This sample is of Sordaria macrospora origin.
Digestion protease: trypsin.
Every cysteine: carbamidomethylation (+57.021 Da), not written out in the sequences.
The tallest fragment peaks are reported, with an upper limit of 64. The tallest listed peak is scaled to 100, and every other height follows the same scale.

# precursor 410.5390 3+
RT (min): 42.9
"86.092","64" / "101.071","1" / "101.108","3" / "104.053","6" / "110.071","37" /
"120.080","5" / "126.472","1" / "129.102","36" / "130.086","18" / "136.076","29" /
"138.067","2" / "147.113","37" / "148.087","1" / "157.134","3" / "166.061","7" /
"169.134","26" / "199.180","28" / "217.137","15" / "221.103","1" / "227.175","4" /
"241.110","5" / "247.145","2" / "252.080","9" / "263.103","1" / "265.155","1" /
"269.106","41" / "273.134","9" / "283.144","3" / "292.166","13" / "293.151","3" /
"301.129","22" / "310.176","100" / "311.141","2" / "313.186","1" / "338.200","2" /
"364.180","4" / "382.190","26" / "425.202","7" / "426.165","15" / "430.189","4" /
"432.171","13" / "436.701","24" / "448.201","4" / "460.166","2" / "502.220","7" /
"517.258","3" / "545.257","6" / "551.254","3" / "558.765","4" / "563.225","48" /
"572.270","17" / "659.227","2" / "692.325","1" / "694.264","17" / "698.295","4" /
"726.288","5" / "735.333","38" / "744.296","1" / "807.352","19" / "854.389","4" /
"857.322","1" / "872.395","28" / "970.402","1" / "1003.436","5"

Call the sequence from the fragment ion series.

Precursor m/z 410.5390, charge 3+, neutral mass 1228.595 Da.

The y series is read from the C-terminus and starts from water plus a proton (19.018):
y1 147.113: +128.095 = K
y2 310.176: +163.063 = Y
y3 425.202: +115.026 = D
y4 572.270: +147.068 = F
y5 735.333: +163.063 = Y
y6 872.395: +137.062 = H
y7 1003.436: +131.041 = M
Mass difference, last y ion to MH+: 226.17 = perhaps L/I + L/I

Together the steps give {226.17}MHYFDYK, with each open stretch written as its mass.

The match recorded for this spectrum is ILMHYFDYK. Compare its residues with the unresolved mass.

- IL: calculated 226.168, observed 226.17
Total: 1228.595 Da calculated, 1228.595 Da from the precursor.

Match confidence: 99%
Interpreted peaks:
101.108: Imm-K
104.053: Imm-M
110.071: Imm-H
120.080: Imm-F
129.102: y1-H2O
130.086: y1-NH3
136.076: Imm-Y
147.113: y1
199.180: a2
227.175: b2
241.110: MH-CO internal
263.103: FD internal
269.106: MH internal
273.134: HY-CO internal
283.144: YF-CO internal
292.166: y2-H2O
293.151: y2-NH3
301.129: HY internal
310.176: y2
311.141: YF internal
382.190: LMH internal
425.202: y3
426.165: YFD internal
432.171: MHY internal
436.701: y6++
448.201: HYF internal
502.220: y7++
545.257: LMHY internal
558.765: y8++
563.225: HYFD internal
572.270: y4
735.333: y5
854.389: y6-H2O
872.395: y6
1003.436: y7